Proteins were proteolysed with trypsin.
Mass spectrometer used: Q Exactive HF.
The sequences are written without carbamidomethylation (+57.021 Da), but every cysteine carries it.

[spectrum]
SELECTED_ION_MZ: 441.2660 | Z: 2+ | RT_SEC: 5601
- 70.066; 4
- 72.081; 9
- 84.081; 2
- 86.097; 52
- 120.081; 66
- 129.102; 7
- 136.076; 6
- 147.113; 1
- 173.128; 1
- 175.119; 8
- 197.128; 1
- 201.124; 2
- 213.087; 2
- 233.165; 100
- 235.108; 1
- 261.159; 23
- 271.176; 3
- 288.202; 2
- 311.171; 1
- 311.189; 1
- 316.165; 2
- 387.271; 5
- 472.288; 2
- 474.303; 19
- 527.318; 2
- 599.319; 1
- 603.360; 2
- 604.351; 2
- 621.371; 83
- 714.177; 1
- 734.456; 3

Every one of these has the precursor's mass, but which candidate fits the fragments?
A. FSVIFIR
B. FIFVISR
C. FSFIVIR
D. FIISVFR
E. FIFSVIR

It's E: FIFSVIR.

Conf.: 99%
Fragment matches: 175.119: y1, 288.202: y2, 387.271: y3, 474.303: y4, 621.371: y5, 311.189: y5^2+, 734.456: y6, 261.159: b2, 271.176: y2-17, 603.360: y5-18, 604.351: y5-17, 233.165: a2, 235.108: FS internal, 72.081: immonium V, 86.097: immonium L/I, 120.081: immonium F